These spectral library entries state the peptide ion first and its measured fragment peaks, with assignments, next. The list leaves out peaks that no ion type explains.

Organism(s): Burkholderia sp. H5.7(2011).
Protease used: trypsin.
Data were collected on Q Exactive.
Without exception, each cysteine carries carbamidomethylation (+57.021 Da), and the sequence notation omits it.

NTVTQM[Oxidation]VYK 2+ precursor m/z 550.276
84.045	41	imm(Q-NH3)
84.081	99	imm(K-NH3)
87.056	217	a1
101.071	38	imm(Q)
129.102	185	y1-H2O
130.086	97	y1-NH3
136.076	99	imm(Y)
147.112	261	y1
173.128	206	int(TV-CO)
183.113	99	int(TV-H2O)
188.102	727	a2
198.087	364	b2-H2O
199.072	34	b2-NH3
201.123	131	int(TV)
212.103	32	int(TQ-H2O)
216.097	668	b2
230.114	92	int(TQ)
292.167	30	y2-H2O
297.154	263	b3-H2O
298.139	39	b3-NH3
310.174	278	y2
315.165	99	b3
377.148	135	int(TQM[Oxidation])
409.244	146	y3
476.217	262	int(VTQM[Oxidation])
484.248	34	y8-H2O++
492.284	90	y4-CH4SO
541.269	47	precursor-H2O++
556.280	172	y4
620.337	96	y5-CH4SO
667.316	32	y5-NH3
684.335	200	y5
721.386	724	y6-CH4SO
785.384	999	y6
820.455	483	y7-CH4SO
884.453	549	y7
Match confidence: 99%